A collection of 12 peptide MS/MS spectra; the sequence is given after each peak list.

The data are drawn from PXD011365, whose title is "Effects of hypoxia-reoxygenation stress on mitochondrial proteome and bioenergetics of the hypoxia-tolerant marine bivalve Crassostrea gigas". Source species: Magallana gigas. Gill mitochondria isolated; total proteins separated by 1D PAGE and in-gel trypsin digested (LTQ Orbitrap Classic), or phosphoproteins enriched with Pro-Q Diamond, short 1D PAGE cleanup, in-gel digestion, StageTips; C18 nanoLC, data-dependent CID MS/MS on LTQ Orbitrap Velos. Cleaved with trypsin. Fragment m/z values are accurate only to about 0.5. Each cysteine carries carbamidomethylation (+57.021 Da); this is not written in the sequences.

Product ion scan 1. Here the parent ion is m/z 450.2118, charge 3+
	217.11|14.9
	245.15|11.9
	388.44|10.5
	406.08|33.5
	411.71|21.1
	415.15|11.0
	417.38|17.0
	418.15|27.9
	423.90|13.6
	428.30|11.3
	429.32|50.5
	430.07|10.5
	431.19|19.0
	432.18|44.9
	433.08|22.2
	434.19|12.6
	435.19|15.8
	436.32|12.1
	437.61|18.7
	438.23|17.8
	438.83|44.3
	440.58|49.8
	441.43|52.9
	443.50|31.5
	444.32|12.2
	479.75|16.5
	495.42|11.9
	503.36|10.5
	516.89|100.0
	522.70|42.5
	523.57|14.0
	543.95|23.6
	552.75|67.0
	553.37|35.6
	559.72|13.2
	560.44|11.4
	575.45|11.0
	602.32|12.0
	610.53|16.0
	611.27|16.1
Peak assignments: 388.44 = y3 | 503.36 = y4 | 431.19 = y7 2+ | 495.42 = y8 2+ | 552.75 = y9 2+ | 245.15 = b2 | 602.32 = b5 | 423.90 = b7 2+ | 217.11 = a2
Ranked matches:
1) DEDKNEDDLKK - high, 99%
Mass error: -1.4 ppm
Intensity explained: 17%
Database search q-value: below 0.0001

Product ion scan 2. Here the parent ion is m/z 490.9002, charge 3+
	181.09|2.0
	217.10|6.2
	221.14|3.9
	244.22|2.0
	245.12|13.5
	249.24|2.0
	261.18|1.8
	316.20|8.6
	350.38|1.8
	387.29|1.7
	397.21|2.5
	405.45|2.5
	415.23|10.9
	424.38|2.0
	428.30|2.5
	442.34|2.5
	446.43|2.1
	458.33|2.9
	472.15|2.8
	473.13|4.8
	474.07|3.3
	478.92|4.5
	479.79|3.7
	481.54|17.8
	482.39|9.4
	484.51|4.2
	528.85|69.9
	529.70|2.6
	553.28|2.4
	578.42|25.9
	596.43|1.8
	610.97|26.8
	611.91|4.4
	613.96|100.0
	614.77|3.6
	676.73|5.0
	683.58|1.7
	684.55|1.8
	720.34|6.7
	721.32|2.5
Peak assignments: 528.85 = y9 2+ | 578.42 = y10 2+ | 613.96 = y11 2+ | 245.12 = b2 | 316.20 = b3 | 415.23 = b4 | 720.34 = b7 | 397.21 = b4-H2O | 217.10 = a2 | 721.32 = b7 M+1
Ranked matches:
1) DEAVPAHPYSEQK - fairly high, 90%
Mass error: +0.1 ppm
Intensity explained: 65%
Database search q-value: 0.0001

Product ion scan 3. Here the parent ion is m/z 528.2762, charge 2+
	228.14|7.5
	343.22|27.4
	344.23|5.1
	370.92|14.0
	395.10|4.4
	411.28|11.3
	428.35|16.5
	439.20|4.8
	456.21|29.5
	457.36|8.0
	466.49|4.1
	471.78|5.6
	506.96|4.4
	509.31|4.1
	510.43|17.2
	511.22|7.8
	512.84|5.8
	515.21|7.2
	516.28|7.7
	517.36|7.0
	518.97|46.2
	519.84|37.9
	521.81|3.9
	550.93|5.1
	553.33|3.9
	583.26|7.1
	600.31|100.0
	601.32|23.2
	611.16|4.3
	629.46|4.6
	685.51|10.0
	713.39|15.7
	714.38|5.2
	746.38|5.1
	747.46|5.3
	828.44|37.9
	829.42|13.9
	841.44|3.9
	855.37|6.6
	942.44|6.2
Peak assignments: 600.31 = y6 | 713.39 = y7 | 828.44 = y8 | 942.44 = y9 | 471.78 = y9 2+ | 228.14 = b2 | 343.22 = b3 | 456.21 = b4 | 553.33 = b5 | 583.26 = y6-NH3 | 439.20 = b4-NH3 | 428.35 = a4 | 518.97 = parent-H2O 2+ | 457.36 = b4 M+1 | 601.32 = y6 M+1 | 714.38 = y7 M+1 | 829.42 = y8 M+1
Ranked matches:
1) INDLPNAGNK - high, 99%
Mass error: -2.7 ppm
Intensity explained: 66%
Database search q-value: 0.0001

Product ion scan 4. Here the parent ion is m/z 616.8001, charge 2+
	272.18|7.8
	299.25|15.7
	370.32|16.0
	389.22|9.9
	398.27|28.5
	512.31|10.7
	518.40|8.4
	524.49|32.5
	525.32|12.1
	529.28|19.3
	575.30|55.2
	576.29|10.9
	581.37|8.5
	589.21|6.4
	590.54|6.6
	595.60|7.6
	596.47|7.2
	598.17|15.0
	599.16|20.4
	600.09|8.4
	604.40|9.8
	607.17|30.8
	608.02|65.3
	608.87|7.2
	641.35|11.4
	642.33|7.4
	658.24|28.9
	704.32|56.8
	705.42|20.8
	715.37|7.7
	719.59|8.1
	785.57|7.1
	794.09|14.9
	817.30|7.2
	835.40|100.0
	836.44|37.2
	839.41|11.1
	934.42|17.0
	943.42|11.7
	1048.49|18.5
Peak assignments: 389.22 = y3 | 518.40 = y4 | 575.30 = y5 | 704.32 = y6 | 835.40 = y7 | 934.42 = y8 | 1048.49 = y9 | 581.37 = y10 2+ | 299.25 = b3 | 398.27 = b4 | 529.28 = b5 | 658.24 = b6 | 715.37 = b7 | 943.42 = b9 | 272.18 = y2-H2O | 817.30 = y7-H2O | 512.31 = b5-NH3 | 641.35 = b6-NH3 | 370.32 = a4 | 608.02 = parent-H2O 2+ | 576.29 = y5 M+1 | 705.42 = y6 M+1 | 836.44 = y7 M+1
Ranked matches:
1) ALNVMEGEVDR - high, 99%
Mass error: -0.8 ppm
Intensity explained: 73%
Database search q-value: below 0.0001

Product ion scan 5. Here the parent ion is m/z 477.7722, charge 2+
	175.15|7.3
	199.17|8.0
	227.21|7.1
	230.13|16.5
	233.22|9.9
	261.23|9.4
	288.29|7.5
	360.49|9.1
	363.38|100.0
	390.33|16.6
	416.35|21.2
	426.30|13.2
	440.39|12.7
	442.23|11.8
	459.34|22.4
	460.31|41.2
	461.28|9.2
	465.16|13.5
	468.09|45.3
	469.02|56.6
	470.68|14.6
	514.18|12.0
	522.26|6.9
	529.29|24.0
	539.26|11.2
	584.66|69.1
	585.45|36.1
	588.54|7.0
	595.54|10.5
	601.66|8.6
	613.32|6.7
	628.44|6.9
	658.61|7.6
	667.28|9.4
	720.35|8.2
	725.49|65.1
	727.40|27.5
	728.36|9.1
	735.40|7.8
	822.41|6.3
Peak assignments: 175.15 = y1 | 288.29 = y2 | 416.35 = y3 | 529.29 = y4 | 628.44 = y5 | 725.49 = y6 | 363.38 = y6 2+ | 230.13 = b2 | 426.30 = b4 | 539.26 = b5 | 667.28 = b6 | 822.41 = y7-NH3 | 522.26 = b5-NH3 | 469.02 = parent-H2O 2+
Ranked matches:
1) DNPVIQLR - high, 99%
Mass error: +0.4 ppm
Intensity explained: 44%
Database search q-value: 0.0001

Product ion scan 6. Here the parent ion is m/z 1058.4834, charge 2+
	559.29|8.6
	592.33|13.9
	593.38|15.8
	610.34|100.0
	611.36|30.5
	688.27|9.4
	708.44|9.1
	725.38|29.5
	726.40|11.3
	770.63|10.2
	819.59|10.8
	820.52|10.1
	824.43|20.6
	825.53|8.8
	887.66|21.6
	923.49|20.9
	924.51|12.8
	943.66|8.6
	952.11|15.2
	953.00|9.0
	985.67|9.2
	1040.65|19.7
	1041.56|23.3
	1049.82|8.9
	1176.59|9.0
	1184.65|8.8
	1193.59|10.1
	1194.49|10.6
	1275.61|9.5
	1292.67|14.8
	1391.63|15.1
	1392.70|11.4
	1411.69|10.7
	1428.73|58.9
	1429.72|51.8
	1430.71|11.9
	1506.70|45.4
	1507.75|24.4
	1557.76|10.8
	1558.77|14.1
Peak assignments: 610.34 = y5 | 725.38 = y6 | 824.43 = y7 | 923.49 = y8 | 1184.65 = y10 | 1428.73 = y12 | 1557.76 = y13 | 887.66 = y15 2+ | 952.11 = y16 2+ | 559.29 = b5 | 688.27 = b6 | 1193.59 = b10 | 1292.67 = b11 | 1391.63 = b12 | 1506.70 = b13 | 985.67 = b17 2+ | 592.33 = y5-H2O | 1411.69 = y12-NH3 | 1176.59 = b10-NH3 | 1275.61 = b11-NH3 | 1049.82 = parent-H2O 2+ | 611.36 = y5 M+1 | 726.40 = y6 M+1 | 825.53 = y7 M+1 | 924.51 = y8 M+1 | 1392.70 = b12 M+1 | 1429.72 = y12 M+1 | 1507.75 = b13 M+1
Ranked matches:
1) NVETDEPFNFVVDPDNHK - high, 99%
Mass error: -1.1 ppm
Intensity explained: 80%
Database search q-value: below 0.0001

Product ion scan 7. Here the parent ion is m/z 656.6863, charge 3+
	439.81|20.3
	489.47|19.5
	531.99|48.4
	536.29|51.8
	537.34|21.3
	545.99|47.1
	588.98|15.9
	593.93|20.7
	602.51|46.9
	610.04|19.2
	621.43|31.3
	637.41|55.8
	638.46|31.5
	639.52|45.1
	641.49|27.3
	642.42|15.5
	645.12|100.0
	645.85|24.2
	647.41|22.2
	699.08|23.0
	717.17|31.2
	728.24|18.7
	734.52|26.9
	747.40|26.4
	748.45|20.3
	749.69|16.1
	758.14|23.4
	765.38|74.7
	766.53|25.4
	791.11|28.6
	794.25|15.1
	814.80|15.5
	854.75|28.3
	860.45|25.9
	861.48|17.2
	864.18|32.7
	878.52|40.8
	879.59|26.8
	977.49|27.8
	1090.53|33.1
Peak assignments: 536.29 = y4 | 637.41 = y5 | 765.38 = y6 | 878.52 = y7 | 439.81 = y7 2+ | 621.43 = b5 | 734.52 = b6 | 977.49 = b8 | 489.47 = b8 2+ | 1090.53 = b9 | 545.99 = b9 2+ | 602.51 = b10 2+ | 717.17 = b12 2+ | 854.75 = b14 2+ | 747.40 = y6-H2O | 860.45 = y7-H2O | 537.34 = y4 M+1 | 766.53 = y6 M+1 | 879.59 = y7 M+1
Ranked matches:
1) SKYEILNEILQTFQNK - high, 99%
Mass error: +0.3 ppm
Intensity explained: 53%
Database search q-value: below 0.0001

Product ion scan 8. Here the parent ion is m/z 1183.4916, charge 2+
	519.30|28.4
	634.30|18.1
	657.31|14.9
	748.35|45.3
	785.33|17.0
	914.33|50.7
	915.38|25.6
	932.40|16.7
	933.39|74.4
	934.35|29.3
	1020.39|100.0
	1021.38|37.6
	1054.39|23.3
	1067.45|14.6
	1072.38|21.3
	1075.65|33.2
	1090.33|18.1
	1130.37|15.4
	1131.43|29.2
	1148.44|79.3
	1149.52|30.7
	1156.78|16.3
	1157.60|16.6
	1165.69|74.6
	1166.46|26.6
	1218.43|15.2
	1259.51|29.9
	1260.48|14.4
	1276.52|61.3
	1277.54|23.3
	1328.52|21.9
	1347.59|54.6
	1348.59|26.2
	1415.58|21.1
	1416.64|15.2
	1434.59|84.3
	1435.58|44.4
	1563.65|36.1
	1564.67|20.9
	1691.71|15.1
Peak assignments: 519.30 = y4 | 634.30 = y5 | 748.35 = y6 | 933.39 = y8 | 1020.39 = y9 | 1148.44 = y10 | 1276.52 = y11 | 1347.59 = y12 | 1434.59 = y13 | 1563.65 = y14 | 1691.71 = y15 | 1075.65 = y19 2+ | 932.40 = b8 | 1090.33 = b10 | 1218.43 = b11 | 1130.37 = y10-H2O | 1131.43 = y10-NH3 | 1259.51 = y11-NH3 | 657.31 = b6-H2O | 785.33 = b7-H2O | 914.33 = b8-H2O | 1072.38 = b10-H2O | 1328.52 = b12-H2O | 1415.58 = b13-H2O | 934.35 = y8 M+1 | 1021.38 = y9 M+1 | 1149.52 = y10 M+1 | 1260.48 = y11-NH3 M+1 | 1277.54 = y11 M+1 | 1348.59 = y12 M+1 | 1435.58 = y13 M+1 | 1564.67 = y14 M+1
Ranked matches:
1) ESSQDQQESAQQSGQNDSEQR - high, 99%
Mass error: +1.5 ppm
Intensity explained: 84%
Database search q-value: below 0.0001

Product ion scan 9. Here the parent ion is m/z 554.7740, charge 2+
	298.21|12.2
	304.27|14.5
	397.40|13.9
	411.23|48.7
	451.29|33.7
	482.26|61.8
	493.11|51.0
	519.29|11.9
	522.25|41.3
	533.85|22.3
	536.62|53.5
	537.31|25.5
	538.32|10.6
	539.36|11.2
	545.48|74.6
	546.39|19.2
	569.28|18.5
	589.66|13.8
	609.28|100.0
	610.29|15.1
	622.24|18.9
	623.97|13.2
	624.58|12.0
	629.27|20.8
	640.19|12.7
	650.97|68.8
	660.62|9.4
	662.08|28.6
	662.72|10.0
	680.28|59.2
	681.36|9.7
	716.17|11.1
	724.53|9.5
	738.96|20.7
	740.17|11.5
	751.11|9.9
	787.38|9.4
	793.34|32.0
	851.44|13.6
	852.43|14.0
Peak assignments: 304.27 = y2 | 451.29 = y3 | 522.25 = y4 | 609.28 = y5 | 680.28 = y6 | 793.34 = y7 | 397.40 = y7 2+ | 298.21 = b2-H2O | 411.23 = b3-H2O | 482.26 = b4-H2O | 569.28 = b5-H2O | 640.19 = b6-H2O | 787.38 = b7-H2O | 545.48 = parent-H2O 2+ | 610.29 = y5 M+1 | 681.36 = y6 M+1
Ranked matches:
1) EWLASAFER - high, 99%
Mass error: -1.3 ppm
Intensity explained: 53%
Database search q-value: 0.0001

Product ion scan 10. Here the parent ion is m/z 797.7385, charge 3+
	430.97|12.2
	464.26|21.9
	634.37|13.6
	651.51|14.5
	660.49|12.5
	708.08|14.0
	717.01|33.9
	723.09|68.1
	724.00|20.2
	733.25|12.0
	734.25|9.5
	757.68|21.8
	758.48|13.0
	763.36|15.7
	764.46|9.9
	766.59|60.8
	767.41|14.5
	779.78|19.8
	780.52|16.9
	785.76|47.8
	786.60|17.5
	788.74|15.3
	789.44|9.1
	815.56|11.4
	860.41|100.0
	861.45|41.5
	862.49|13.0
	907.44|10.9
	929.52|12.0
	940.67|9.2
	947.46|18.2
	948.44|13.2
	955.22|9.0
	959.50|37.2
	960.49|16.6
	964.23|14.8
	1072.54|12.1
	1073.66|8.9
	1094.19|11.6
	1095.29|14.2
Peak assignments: 959.50 = y9 | 1072.54 = y10 | 723.09 = y13 2+ | 947.46 = b8 | 660.49 = b11 2+ | 717.01 = b12 2+ | 651.51 = b11-H2O 2+ | 708.08 = b12-H2O 2+ | 430.97 = b7 2+ or y8 2+ | 763.36 = y7 or b6 | 766.59 = y14 2+ or b13 2+ | 860.41 = y8 or b7 | 948.44 = b8 M+1 | 960.49 = y9 M+1 | 1073.66 = y10 M+1
Ranked matches:
1) EYKVENPSPQFIVPTEISEGK - fairly high, 90%
Mass error: -2.9 ppm
Intensity explained: 52%
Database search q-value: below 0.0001

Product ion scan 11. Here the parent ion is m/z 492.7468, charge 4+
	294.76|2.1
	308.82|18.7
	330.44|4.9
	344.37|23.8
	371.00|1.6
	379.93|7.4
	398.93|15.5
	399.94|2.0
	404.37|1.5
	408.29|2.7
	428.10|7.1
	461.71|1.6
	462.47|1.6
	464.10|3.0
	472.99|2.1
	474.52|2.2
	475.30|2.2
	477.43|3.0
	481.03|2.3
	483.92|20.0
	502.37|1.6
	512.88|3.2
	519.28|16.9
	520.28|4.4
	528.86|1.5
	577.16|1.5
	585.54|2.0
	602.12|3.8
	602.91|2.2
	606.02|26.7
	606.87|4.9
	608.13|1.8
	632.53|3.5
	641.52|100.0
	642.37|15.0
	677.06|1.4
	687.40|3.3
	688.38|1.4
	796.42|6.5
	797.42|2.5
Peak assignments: 477.43 = y8 2+ | 512.88 = y9 2+ | 606.02 = y11 2+ | 641.52 = y12 2+ | 483.92 = y14 3+ | 519.28 = b4 | 308.82 = b5 2+ | 687.40 = b6 | 344.37 = b6 2+ | 408.29 = b8 2+ | 472.99 = b9 2+ | 520.28 = b4 M+1 | 688.38 = b6 M+1
Ranked matches:
1) KFENPAAGEAFVKDTMGR - fairly high, 90%
Mass error: +0.5 ppm
Intensity explained: 69%
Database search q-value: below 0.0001

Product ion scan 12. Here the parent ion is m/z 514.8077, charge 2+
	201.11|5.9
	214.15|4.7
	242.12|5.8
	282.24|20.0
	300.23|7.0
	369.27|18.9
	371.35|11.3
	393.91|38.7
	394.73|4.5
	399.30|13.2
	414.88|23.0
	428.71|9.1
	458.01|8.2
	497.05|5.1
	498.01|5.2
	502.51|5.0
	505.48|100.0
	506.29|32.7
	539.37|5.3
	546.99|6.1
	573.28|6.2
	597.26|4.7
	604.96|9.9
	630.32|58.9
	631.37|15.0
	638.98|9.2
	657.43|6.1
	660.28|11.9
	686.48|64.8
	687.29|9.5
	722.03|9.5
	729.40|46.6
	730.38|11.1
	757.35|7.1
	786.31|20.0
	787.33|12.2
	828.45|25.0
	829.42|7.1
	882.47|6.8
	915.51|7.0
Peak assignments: 573.28 = y5 | 630.32 = y6 | 729.40 = y7 | 828.45 = y8 | 414.88 = y8 2+ | 915.51 = y9 | 201.11 = b2 | 300.23 = b3 | 399.30 = b4 | 882.47 = b9 | 282.24 = b3-H2O | 371.35 = a4 | 505.48 = parent-H2O 2+ | 631.37 = y6 M+1 | 730.38 = y7 M+1 | 829.42 = y8 M+1
Ranked matches:
1) ISVVGNNVVK - high, 99%
Mass error: -1.7 ppm
Intensity explained: 54%
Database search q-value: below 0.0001